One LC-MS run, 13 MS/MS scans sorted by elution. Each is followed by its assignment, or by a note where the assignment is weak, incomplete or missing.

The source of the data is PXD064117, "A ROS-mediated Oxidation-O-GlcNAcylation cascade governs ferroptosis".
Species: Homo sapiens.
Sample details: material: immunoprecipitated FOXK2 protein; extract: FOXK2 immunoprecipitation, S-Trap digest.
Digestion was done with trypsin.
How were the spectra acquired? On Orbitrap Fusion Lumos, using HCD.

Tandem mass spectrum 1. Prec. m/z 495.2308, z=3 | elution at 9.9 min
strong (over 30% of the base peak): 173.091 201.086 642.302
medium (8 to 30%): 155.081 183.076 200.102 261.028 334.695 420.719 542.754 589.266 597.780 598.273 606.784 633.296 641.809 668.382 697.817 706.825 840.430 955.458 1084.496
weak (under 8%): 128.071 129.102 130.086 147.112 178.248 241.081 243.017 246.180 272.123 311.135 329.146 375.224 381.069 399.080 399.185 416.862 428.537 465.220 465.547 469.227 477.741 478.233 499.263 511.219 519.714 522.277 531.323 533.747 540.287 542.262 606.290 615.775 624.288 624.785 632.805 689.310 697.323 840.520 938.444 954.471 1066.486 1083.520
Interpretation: AEAQEN(deam)GDHREVK
Reliability: 0.99
Formula: C59H94N20O25; Calculated monoisotopic mass: 1482.6699 Da; Cleavages seen: 11 of 12
Marked peaks:
129.102	y1-18
130.086	y1-17
147.112	y1
173.091	a2
183.076	b2-18
200.102	AQ internal
201.086	b2
246.180	y2
272.123	b3
311.135	EAQ-18 internal
329.146	EAQ internal
334.695	y5^2
375.224	y3
420.719	y7^2
428.537	y11^3
469.227	y8-18^2
478.233	y8^2
511.219	b5-18
522.277	HREV internal
531.323	y4
533.747	y9-18^2
542.754	y9^2
597.780	y10-18^2
598.273	y10-17^2
606.784	y10^2
633.296	y11-18^2
642.302	y11^2
668.382	y5
697.817	y12-18^2
706.825	y12^2
840.430	y7
955.458	y8
1066.486	y9-18
1084.496	y9

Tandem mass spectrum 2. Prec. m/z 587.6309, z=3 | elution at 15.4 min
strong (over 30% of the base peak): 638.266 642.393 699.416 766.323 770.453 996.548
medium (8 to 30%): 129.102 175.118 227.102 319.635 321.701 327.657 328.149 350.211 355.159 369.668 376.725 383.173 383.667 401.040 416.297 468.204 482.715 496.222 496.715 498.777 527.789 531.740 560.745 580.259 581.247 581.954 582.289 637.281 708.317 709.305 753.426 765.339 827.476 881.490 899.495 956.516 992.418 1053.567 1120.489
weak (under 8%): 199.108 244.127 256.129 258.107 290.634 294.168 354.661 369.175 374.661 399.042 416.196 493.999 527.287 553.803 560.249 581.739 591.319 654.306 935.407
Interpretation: RHNGDQPE(cam)QPELKR
Reliability: 0.55
Alternative assignments: RHNGD(cam)QPEQPELKR, 0.05
Marked peaks, assuming the first:
175.118	y1
290.634	b5^2
294.168	b2
321.701	y5^2
354.661	b6^2
355.159	QPE internal
376.725	y6-18^2
416.297	y3
496.222	b8^2
527.287	y8^2
560.249	b9^2
580.259	b5
581.954	p-17^3
582.289	p-17^3 isotope
591.319	y9^2
642.393	y5
708.317	b6
753.426	y6-17
770.453	y6
956.516	y7
1053.567	y8

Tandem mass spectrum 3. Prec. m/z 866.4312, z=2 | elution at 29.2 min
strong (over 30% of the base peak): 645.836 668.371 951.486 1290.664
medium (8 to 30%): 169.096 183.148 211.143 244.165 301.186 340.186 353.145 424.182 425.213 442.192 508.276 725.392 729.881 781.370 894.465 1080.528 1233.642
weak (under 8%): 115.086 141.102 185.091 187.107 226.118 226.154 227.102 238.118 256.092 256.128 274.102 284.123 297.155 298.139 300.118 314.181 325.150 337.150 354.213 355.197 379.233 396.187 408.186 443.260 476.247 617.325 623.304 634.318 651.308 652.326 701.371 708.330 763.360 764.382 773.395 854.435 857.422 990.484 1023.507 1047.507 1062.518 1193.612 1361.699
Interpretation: EGSPAPLEPE(cam)PGAAQPK
Reliability: 0.75
Marked peaks:
141.102	PA-28 internal
169.096	PA internal
183.148	PL-28 internal
185.091	SP internal
211.143	PL internal
226.118	QP internal
226.154	y2-18
227.102	EP internal
238.118	SPA-18 internal
244.165	y2
256.092	b3-18
256.128	SPA internal
274.102	b3
284.123	PE(cam) internal
297.155	AQP internal
340.186	PLE internal
353.145	b4-18
354.213	y3-18
355.197	y3-17
379.233	PAPL internal
424.182	b5-18
425.213	PGAAQ internal
442.192	b5
443.260	y4
476.247	y9^2
508.276	PAPLE internal
623.304	PLEPE(cam) internal
634.318	b7-18
645.836	y12^2
652.326	b7
668.371	y7
729.881	y14^2
763.360	b8-18
773.395	y15^2
781.370	b8
854.435	y8
857.422	p-18^2
951.486	y9
1062.518	y10-18
1080.528	y10
1193.612	y11
1290.664	y12
1361.699	y13

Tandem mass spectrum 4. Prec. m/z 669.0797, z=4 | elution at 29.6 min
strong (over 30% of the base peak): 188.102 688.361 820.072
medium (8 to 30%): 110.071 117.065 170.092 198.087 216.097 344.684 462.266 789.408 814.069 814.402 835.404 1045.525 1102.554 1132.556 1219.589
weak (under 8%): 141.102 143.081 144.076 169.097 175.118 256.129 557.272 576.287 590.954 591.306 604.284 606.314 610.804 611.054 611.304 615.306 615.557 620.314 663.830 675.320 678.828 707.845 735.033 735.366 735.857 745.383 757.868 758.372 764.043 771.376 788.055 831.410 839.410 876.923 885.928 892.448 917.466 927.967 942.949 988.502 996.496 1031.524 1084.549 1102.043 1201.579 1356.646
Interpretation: (cam)-SAPASPNHAGVLSAHSSGAQTPESLSR
Reliability: 0.65
Marked peaks:
110.071	imm(H)
117.065	a1
141.102	AP-28 internal
169.097	AP internal
175.118	y1
188.102	a2
198.087	b2-18
216.097	b2
256.129	PAS internal
344.684	y6^2
462.266	y4
576.287	PNHAGV internal
591.306	y5
604.284	PASPNH internal
615.306	y25^4
615.557	y25^4 isotope
678.828	y13^2
688.361	y6
735.033	y22^3
735.366	y22^3 isotope
757.868	y15^2
758.372	y15^2 isotope
764.043	y23^3
771.376	b16^2
789.408	y7
814.402	y16^2
820.072	y25^3
892.448	y18^2
917.466	y8
927.967	y19^2
942.949	b20^2
988.502	y9
996.496	y20^2
1045.525	y10
1102.043	y22^2
1132.556	y11
1201.579	y12-18
1219.589	y12
1356.646	y13

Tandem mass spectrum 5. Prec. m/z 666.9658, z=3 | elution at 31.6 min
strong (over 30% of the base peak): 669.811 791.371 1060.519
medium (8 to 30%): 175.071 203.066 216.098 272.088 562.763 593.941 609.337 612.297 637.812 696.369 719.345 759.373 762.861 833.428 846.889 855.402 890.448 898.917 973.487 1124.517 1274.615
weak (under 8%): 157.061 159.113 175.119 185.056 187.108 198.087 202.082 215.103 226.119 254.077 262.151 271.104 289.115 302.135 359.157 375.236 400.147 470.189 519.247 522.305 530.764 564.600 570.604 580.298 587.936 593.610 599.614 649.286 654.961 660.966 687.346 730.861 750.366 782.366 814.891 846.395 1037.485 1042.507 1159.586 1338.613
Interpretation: N(deam)SSQGSVDVSM(ox)GHSSFISR
Reliability: 0.98
Formula: C80H127N25O33S; Calculated monoisotopic mass: 1997.8749 Da; Cleavages seen: 17 of 18; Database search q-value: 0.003
Marked peaks:
159.113	SV-28 internal
175.071	a2
175.119	y1
185.056	b2-18
187.108	SV internal
198.087	SQ-18 internal
203.066	b2
215.103	VD internal
216.098	SQ internal
262.151	y2
272.088	b3-18
302.135	SVD internal
359.157	GSVD internal
375.236	y3
400.147	b4-18
519.247	y9^2
522.305	y4
530.764	y10-64^2
562.763	y10^2
570.604	y16^3
580.298	y11-64^2
599.614	y17^3
609.337	y5
612.297	y11^2
637.812	y12-64^2
660.966	p-18^3
669.811	y12^2
687.346	y13-64^2
696.369	y6
719.345	y13^2
730.861	y14-64^2
759.373	y15-64^2
762.861	y14^2
782.366	y15-18^2
791.371	y15^2
833.428	y7
846.395	y16-18^2
846.889	y16-17^2
855.402	y16^2
890.448	y8
898.917	y17^2
973.487	y9-64
1037.485	y9
1060.519	y10-64
1124.517	y10
1159.586	y11-64
1274.615	y12-64
1338.613	y12

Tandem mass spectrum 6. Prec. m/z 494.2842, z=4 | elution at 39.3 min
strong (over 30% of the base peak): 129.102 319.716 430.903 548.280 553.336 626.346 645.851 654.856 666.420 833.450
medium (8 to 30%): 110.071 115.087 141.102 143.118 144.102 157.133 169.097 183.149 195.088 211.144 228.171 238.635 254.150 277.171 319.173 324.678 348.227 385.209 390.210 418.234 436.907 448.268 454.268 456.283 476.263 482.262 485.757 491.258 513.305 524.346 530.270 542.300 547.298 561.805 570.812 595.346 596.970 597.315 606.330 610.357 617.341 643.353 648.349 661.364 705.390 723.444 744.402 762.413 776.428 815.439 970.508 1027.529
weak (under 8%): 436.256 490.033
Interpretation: no reliable match

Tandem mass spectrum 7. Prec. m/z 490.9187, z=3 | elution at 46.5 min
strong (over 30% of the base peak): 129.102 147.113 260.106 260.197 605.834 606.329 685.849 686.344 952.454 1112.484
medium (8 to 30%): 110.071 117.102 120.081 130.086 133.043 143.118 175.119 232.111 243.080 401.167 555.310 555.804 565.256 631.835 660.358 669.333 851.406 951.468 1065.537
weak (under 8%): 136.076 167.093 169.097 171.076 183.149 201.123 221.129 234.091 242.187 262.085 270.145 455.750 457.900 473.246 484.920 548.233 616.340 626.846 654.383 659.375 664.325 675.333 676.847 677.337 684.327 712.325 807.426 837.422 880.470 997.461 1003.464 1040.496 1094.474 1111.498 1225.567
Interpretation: VC(cam)TFRFPSTN(deam)IK
Reliability: 0.98
Formula: C66H103N17O19S; Calculated monoisotopic mass: 1469.7337 Da; Cleavages seen: 7 of 11; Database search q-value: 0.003
Marked peaks:
120.081	imm(F)
129.102	y1-18
130.086	y1-17
133.043	imm(C(cam))
147.113	y1
232.111	a2
234.091	C(cam)T-28 internal
242.187	y2-18
260.106	b2
260.197	y2
262.085	C(cam)T internal
401.167	PSTN(deam) internal
457.900	y11^3
484.920	p-18^3
555.804	y9^2
565.256	C(cam)TFR internal
606.329	y10^2
660.358	y6
664.325	b5
677.337	y11-18^2
686.344	y11^2
807.426	y7

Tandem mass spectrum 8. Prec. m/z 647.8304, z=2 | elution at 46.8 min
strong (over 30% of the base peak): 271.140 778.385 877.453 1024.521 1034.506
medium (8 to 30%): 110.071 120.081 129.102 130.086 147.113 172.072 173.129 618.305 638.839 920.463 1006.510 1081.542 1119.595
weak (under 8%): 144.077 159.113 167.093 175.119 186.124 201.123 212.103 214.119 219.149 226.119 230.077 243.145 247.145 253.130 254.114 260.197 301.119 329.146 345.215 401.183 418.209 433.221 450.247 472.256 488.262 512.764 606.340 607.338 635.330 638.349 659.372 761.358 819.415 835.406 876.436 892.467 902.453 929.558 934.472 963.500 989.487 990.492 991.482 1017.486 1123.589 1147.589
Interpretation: NGVFVD(cam)GVFQR
Reliability: 0.75
Marked peaks:
120.081	imm(F)
144.077	a2
172.072	b2
175.119	y1
219.149	VF-28 internal
230.077	D(cam)G internal
243.145	a3
247.145	VF internal
253.130	b3-18
254.114	b3-17
271.140	b3
329.146	VD(cam)G internal
401.183	b4-17
418.209	b4
433.221	y3-17
450.247	y3
512.764	y8^2
606.340	y5
761.358	y6-17
778.385	y6
877.453	y7
1006.510	y8-18
1024.521	y8
1123.589	y9

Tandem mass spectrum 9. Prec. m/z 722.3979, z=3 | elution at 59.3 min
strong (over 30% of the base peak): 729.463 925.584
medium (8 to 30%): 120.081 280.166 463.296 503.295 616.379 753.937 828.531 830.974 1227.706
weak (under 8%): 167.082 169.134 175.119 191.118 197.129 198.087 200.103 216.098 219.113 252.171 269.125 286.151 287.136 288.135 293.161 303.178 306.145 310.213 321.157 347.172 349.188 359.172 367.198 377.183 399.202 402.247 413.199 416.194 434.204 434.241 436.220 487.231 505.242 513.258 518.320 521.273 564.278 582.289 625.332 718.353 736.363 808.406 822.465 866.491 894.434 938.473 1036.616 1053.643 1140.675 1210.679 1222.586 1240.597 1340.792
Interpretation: FAQSAPGS(-h2o)PLSSQPVLITVQR
Reliability: 0.85
Formula: C97H157N27O29; Calculated monoisotopic mass: 2164.1641 Da; Cleavages seen: 17 of 20
Marked peaks:
120.081	imm(F)
167.082	S(-h2o)P internal
169.134	PV-28 internal
175.119	y1
191.118	a2
197.129	PV internal
198.087	QS-18 internal
200.103	AQ internal
216.098	QS internal
219.113	b2
269.125	AQS-18 internal
280.166	S(-h2o)PL internal
286.151	y2-17
287.136	AQS internal
303.178	y2
310.213	PVL internal
321.157	PGS(-h2o)P internal
347.172	b3
367.198	S(-h2o)PLS internal
402.247	y3
416.194	b4-18
434.204	b4
434.241	PGS(-h2o)PL internal
463.296	y8^2
487.231	b5-18
503.295	y4
505.242	b5
518.320	y9-18^2
521.273	PGS(-h2o)PLS internal
616.379	y5
729.463	y6
753.937	y14^2
822.465	y16-17^2
828.531	y7
830.974	y16^2
866.491	y17^2
925.584	y8
938.473	b10
1036.616	y9-17
1053.643	y9
1140.675	y10
1210.679	y11-17
1222.586	b13-18
1227.706	y11
1240.597	b13
1340.792	y12

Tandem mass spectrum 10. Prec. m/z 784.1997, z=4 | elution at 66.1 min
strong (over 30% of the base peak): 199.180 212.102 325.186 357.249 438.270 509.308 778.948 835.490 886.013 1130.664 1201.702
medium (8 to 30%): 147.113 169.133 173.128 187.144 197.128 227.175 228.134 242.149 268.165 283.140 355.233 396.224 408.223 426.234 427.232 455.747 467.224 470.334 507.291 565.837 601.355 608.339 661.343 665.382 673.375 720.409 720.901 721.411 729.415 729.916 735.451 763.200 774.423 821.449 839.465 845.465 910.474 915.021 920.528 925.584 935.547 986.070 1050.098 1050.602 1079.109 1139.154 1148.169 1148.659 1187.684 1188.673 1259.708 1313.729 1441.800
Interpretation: IIQTAQT(-h2o)TPVQTVTIVQQAPLGQHQLPIK
Reliability: 0.45
Alternative assignments: IIQT(-h2o)AQTTPVQTVTIVQQAPLGQHQLPIK, 0.20; IIQTAQTT(-h2o)PVQTVTIVQQAPLGQHQLPIK, 0.20
Marked peaks, assuming the first:
147.113	y1
169.133	PV-28 internal
197.128	PV internal
199.180	a2
212.102	QT(-h2o) internal
227.175	b2
228.134	VQ internal
242.149	IQ internal
268.165	PLG internal
283.140	AQT(-h2o) internal
325.186	PVQ internal
355.233	b3
357.249	y3
396.224	PLGQ internal
426.234	TPVQ internal
427.232	VQQA internal
438.270	b4-18
470.334	y4
509.308	b5-18
565.837	y10^2
601.355	y11^2
661.343	PLGQHQ internal
665.382	y12^2
720.409	b7-18
720.901	y13-17^2
729.415	y13^2
729.916	y13^2 isotope
735.451	y6
778.948	y14^2
821.449	b8-18
835.490	y15^2
839.465	b8
886.013	y16^2
920.528	y8
935.547	y17^2
986.070	y18^2
1050.098	y19^2
1050.602	y19^2 isotope
1130.664	y10
1139.154	y21-18^2
1148.169	y21^2
1201.702	y11

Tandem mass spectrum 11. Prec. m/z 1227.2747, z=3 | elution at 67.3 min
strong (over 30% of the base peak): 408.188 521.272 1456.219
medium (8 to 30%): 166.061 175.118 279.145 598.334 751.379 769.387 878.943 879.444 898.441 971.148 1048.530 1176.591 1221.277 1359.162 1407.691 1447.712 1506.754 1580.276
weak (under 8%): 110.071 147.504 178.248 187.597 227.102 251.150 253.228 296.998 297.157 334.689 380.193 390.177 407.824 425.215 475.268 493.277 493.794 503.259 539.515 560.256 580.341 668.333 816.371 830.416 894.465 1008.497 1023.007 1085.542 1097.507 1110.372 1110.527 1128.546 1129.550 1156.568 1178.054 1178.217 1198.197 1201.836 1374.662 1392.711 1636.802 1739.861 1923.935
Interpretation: (fo)-HLEIFTPPGGGGHGGAAPELPPAQPRPDAGGDFYLR
Reliability: 0.40
Marked peaks:
110.071	imm(H)
166.061	b1
175.118	y1
227.102	PE internal
251.150	a2
279.145	b2
297.157	PAQ internal
380.193	a3
390.177	b3-18
408.188	b3
493.277	a4
503.259	b4-18
521.272	b4
598.334	y4
668.333	b5
751.379	b6-18
769.387	b6
830.416	y15^2
878.943	y16^2
879.444	y16^2 isotope
898.441	y8
1048.530	y19^2
1110.527	y10
1176.591	y23^2
1221.277	p-18^3
1359.162	y28^2
1407.691	y29^2
1447.712	y30-17^2
1456.219	y30^2
1580.276	y32^2
1636.802	y33^2
1739.861	y16-17
1923.935	b20

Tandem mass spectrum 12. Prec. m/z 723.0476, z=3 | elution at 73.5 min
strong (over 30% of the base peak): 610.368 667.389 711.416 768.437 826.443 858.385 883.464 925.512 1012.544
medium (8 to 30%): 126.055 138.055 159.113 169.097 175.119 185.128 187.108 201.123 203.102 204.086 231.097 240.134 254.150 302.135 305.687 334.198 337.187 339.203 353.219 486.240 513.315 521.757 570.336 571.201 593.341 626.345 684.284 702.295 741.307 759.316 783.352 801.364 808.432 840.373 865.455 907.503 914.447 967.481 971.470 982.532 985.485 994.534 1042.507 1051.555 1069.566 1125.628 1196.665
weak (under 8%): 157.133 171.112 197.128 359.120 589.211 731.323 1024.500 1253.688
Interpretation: TED(cam)GEGIVIALSVDTPPAAVR
Reliability: 0.35
Alternative assignments: TEDGE(cam)GIVIALSVDTPPAAVR, 0.30
Marked peaks, assuming the first:
157.133	IA-28 internal
159.113	SV-28 internal
169.097	PA internal
171.112	GI internal
175.119	y1
185.128	IA internal
187.108	SV internal
201.123	LS internal
203.102	a2
231.097	b2
240.134	PAA internal
302.135	SVD internal
305.687	y6^2
337.187	PPAA internal
339.203	PAAV internal
359.120	ED(cam)G internal
513.315	y5
571.201	b5-18
589.211	b5
593.341	y6-17
610.368	y6
711.416	y7
731.323	a7
741.307	b7-18
759.316	b7
808.432	y8-18
826.443	y8
840.373	b8-18
858.385	b8
907.503	y9-18
925.512	y9
971.470	b9
994.534	y10-18
1012.544	y10
1024.500	b10-18
1042.507	b10
1125.628	y11
1196.665	y12

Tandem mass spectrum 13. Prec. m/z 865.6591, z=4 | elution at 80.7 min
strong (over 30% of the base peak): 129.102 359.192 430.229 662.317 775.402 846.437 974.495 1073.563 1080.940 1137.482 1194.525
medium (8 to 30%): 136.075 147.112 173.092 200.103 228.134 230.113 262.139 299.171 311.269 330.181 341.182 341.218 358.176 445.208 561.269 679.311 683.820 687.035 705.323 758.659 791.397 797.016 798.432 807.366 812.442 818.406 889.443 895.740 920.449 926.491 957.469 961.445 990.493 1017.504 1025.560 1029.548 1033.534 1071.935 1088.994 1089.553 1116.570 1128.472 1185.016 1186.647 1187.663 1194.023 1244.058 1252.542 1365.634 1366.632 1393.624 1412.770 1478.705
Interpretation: EASGGDS(ph)PKDDSKPPYSYAQLIVQAITMAPDK
Reliability: 0.45
Alternative assignments: EAS(ph)GGDSPKDDSKPPYSYAQLIVQAITMAPDK, 0.20; EASGGDSPKDDS(ph)KPPYSYAQLIVQAITMAPDK, 0.10; EASGGDSPKDDSKPPY(ph)SYAQLIVQAITMAPDK, 0.05
Marked peaks, assuming the first:
129.102	y1-18
136.075	imm(Y)
147.112	y1
173.092	a2
200.103	AQ internal
228.134	VQ internal
262.139	y2
299.171	VQA internal
341.182	y3-18
341.218	IVQ internal
358.176	PPY internal
359.192	y3
430.229	y4
445.208	PPYS internal
561.269	y5
662.317	y6
679.311	PPYSYA internal
758.659	b21^3
775.402	y7
846.437	y8
895.740	b25^3
957.469	y9-17
974.495	y9
1071.935	b20-18^2
1073.563	y10
1080.940	b20^2
1128.472	b21-18^2
1137.482	b21^2
1185.016	b22-18^2
1186.647	y11
1194.023	b22^2
1194.525	b22^2 isotope